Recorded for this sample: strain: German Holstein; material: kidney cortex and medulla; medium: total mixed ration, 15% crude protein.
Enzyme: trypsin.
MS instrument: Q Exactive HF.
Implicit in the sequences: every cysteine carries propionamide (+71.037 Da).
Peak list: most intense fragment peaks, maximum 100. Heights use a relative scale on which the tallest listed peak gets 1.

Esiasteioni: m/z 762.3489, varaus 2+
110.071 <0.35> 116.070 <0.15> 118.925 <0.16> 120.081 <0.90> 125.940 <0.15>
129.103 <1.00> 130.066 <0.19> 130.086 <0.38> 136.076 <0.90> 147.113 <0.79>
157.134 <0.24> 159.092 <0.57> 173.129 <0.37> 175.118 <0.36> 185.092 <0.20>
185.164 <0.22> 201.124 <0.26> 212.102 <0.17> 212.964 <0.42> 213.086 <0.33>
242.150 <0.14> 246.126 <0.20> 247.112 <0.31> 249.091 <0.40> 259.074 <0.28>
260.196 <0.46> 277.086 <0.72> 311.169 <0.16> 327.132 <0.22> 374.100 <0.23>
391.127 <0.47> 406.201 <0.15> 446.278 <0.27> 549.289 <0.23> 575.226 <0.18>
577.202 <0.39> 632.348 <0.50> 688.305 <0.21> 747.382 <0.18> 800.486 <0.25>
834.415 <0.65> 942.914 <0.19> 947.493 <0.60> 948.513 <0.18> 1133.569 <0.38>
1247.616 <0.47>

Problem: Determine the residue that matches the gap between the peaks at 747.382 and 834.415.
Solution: gap=87.033; residue=serine (S); residue mass=87.032

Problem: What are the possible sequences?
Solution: {"M[+15.9949]ENWLSDWWLK": "90%"}

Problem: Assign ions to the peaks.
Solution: 129.10 y1-H2O, 147.11 y1, 277.09 b2, 834.42 y6, 947.49 y7, 159.09 immonium W, 632.35 y4, 391.13 b3, 1247.62 y9, 260.20 y2, 249.09 a2, 577.20 b4, 130.09 y1-NH3, 1133.57 y8, 173.13 internal LS-CO, 213.09 b2-CH4SO, 259.07 b2-H2O, 446.28 y3, 201.12 internal LS, 374.10 b3-NH3, 327.13 b3-CH4SO, 747.38 y5, 575.23 internal SDWW

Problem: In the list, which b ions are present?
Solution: b2, b3 and b4.

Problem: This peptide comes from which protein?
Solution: Carnitine O-acetyltransferase (CRAT, Q08DN5), residues 94 to 104.